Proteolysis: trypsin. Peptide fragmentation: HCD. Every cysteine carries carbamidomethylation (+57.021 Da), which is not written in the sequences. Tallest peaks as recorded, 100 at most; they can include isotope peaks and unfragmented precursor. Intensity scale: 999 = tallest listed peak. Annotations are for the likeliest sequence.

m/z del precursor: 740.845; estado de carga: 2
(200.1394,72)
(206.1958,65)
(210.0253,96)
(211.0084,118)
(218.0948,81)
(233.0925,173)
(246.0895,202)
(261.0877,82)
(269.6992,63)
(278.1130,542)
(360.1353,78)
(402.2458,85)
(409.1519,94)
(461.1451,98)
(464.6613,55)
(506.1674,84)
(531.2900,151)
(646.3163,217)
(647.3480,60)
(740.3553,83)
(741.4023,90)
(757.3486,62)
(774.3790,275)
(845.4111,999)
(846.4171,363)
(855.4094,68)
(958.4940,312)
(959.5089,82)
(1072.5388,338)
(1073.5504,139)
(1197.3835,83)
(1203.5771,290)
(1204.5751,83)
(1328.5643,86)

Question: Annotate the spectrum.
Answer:
402.2458 y3 +INR
531.2900 y4 +E
646.3163 y5 +D
774.3790 y6 +Q
845.4111 y7 +A
958.4940 y8 +I
1072.5388 y9 +N
1203.5771 y10 +M
278.1130 b2 +YN
409.1519 b3 +M
757.3486 y6-NH3
261.0877 b2-NH3
506.1674 b4-NH3
218.0948 NM-CO internal
246.0895 NM internal
360.1353 NMN internal
846.4171 y7+i
1073.5504 y9+i
1204.5751 y10+i

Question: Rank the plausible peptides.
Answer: YNMNIAQDEINR, 0.99

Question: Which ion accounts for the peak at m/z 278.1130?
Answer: The peak at m/z 278.1130 is the ion b2, which here means the first 2 residues (YN), charge 1+.